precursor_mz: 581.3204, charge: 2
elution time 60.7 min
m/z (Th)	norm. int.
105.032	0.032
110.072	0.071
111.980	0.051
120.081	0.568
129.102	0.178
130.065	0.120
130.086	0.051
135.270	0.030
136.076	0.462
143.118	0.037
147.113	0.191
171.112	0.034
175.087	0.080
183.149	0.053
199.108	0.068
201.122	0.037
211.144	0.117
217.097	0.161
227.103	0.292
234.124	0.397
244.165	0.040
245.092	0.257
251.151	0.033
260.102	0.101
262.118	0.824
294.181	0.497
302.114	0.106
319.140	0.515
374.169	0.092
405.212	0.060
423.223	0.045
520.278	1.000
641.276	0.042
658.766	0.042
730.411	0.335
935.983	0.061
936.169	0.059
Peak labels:
  147.113 y1 +K
  294.181 y2 +F
  423.223 y3 +E
  520.278 y4 +P
  730.411 y6 +PL
  262.118 b2 +NF
  319.140 b3 +G
  129.102 y1-H2O
  130.086 y1-NH3
  405.212 y3-H2O
  245.092 b2-NH3
  302.114 b3-NH3
  234.124 a2
  143.118 internal GI-CO
  171.112 internal GI
  183.149 internal IP-CO
  199.108 internal PE-CO
  211.144 internal IP
  227.103 internal PE
  374.169 internal PEF
  120.081 imm. F
Interpretation: NFGIPLPEFK (confidence 0.99)
Mods: none; Calculated monoisotopic mass: 1160.6230 Da; Protein: Beta sliding clamp (dnaN, S5ZL25); Residues: 183-192; Observed mass: 1160.626 Da; Order taken from the database: N1-F2, P5-L6

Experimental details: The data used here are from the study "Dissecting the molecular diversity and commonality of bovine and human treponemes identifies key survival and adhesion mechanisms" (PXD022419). Experimental condition: organism: Treponema pedis; material: cell pellet. Protease used: trypsin. Spectra were acquired on Q Exactive.